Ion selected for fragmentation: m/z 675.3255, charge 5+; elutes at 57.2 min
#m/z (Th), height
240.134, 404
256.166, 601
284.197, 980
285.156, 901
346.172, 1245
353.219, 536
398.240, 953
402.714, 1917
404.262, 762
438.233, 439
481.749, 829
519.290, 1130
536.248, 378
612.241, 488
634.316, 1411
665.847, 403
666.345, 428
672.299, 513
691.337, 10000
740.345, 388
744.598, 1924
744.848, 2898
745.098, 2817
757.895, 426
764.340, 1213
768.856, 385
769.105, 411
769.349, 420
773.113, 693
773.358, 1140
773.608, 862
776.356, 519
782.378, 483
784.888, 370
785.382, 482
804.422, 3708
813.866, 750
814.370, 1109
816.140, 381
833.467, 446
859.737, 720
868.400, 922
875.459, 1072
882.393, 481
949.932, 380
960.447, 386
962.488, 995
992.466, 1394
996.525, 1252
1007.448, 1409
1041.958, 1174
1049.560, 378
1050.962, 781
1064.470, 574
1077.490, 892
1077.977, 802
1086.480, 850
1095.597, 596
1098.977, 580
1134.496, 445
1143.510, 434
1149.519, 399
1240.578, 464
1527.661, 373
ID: LGLNPDSVHLDITSFHVDGDYDSALGDDTKR
Match probability: 99%
Mods: none
Theoretical neutral mass: 3371.5906 Da
Mass error: +0.2 ppm
Share of listed intensity explained: 51%
Bond coverage: 15 of 30
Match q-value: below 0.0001
From protein: IS1634-like element ISPlu4 family transposase (GPY51_00370, A0A6L9JH42)
Residues: 120-150
Neutral mass: 3371.591 Da
Order taken from the database: L1-L3, P5-V8, H9-L10, D11-F15, D18-D20, Y21-D22, T29-R31
Ion assignments: 284.197 (b(3)); 285.156 (internal GLN); 346.172 (y(6)^2+); 398.240 (b(4)); 402.714 (y(7)^2+); 404.262 (y(3)); 438.233 (y(8)^2+); 481.749 (y(9)^2+); 519.290 (y(4)); 536.248 (internal PDSVH); 634.316 (y(5)); 691.337 (y(6)); 776.356 (y(21)^3+); 804.422 (y(7)); 813.866 (y(15)^2+); 814.370 (y(15)^2+ isotope); 859.737 (y(23)^3+); 875.459 (y(8)); 882.393 (y(16)^2+); 962.488 (y(9)); 992.466 (y(27)^3+); 1240.578 (y(11)); 1527.661 (y(14))

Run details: Sample species: Photorhabdus laumondii. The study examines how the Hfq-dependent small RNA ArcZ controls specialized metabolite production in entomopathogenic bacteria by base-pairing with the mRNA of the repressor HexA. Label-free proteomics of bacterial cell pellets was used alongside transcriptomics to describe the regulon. Digestion enzyme: trypsin. The instrument in this experiment was Q Exactive.